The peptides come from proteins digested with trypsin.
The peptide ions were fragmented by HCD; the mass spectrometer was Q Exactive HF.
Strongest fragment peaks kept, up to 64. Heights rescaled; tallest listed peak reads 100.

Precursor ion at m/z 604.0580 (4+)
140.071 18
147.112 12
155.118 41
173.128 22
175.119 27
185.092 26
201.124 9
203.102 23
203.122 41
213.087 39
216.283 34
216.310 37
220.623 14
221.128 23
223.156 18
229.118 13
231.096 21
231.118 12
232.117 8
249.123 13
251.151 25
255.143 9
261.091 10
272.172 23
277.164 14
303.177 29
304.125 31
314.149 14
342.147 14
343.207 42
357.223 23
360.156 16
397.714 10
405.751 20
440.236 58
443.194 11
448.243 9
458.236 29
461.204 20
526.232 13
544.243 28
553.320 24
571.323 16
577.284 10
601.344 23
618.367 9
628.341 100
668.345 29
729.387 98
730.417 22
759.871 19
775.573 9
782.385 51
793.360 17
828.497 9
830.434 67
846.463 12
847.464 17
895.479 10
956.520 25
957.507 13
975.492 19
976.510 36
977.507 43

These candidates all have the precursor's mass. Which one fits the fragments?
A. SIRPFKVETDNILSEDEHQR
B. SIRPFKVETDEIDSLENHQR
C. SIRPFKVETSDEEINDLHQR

Choice C, SIRPFKVETSDEEINDLHQR. Tally of matched b and y ions: 9 for A, 9 for B and 17 for C.

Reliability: 99%
Peaks accounted for: 440.24 = y(3) | 782.39 = y(6) | 668.35 = y(5) | 303.18 = y(2) | 175.12 = y(1) | 553.32 = y(4) | 601.34 = b(5) | 357.22 = b(3) | 173.13 = a(2) | 405.75 = b(7)-H2O++ | 759.87 = b(13)++ | 793.36 = y(13)++ | 277.16 = y(4)++ | 220.62 = y(3)++ | 895.48 = y(7) | 577.28 = y(9)++ | 828.50 = b(7) | 201.12 = b(2) | 448.24 = y(7)++